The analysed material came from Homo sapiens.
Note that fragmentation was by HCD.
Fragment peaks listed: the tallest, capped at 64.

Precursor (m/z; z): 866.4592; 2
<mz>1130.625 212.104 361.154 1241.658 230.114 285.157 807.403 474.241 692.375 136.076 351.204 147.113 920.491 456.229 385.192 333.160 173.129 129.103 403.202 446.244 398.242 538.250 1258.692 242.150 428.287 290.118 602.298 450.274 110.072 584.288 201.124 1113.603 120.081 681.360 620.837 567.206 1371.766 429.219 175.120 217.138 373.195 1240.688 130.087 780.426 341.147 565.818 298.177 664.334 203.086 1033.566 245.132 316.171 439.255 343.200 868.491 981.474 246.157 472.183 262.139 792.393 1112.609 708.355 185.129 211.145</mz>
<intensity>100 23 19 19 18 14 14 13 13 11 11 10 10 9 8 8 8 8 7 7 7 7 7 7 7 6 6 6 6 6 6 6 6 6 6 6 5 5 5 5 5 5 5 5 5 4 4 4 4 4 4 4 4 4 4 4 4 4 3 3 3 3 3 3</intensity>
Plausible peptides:
1. ASAMLQPLLDNQVGFK 0.99
Calculated monoisotopic mass: 1730.9025 Da
Backbone bonds with an ion: 11 of 15
Source protein: Proteasome subunit beta type-1 (PSMB1, P20618)
Organism: Homo sapiens
Observed mass: 1730.904 Da
Order not fixed by the main ion series: A1-A3, N11-Q12, G14-F15
What each peak is:
| m/z | ion |
|---|---|
| 1130.625 | y10+ |
| 212.104 | b3-H2O+ |
| 361.154 | b4+ |
| 1241.658 | y11-NH3+ |
| 230.114 | b3+ |
| 285.157 | int QVG |
| 807.403 | y7+ |
| 474.241 | b5+ |
| 692.375 | y6+ |
| 351.204 | y3+ |
| 147.113 | y1+ |
| 920.491 | y8+ |
| 456.229 | b5-H2O+ |
| 333.160 | a4+ |
| 129.103 | y1-H2O+ |
| 403.202 | int SAML |
| 446.244 | a5+ |
| 1258.692 | y11+ |
| 242.150 | int LQ |
| 290.118 | int SAM |
| 602.298 | b6+ |
| 450.274 | y4+ |
| 584.288 | b6-H2O+ |
| 1113.603 | y10-NH3+ |
| 120.081 | imm(F) |
| 681.360 | int PLLDNQ |
| 620.837 | y11-H2O++ |
| 1371.766 | y12+ |
| 217.138 | int ML-CO |
| 130.087 | y1-NH3+ |
| 565.818 | y10++ |
| 203.086 | int AM |
| 1033.566 | y9+ |
| 245.132 | int ML |
| 316.171 | int AML |
| 439.255 | int PLLD |
| 1112.609 | y10-H2O+ |
| 211.145 | int PL |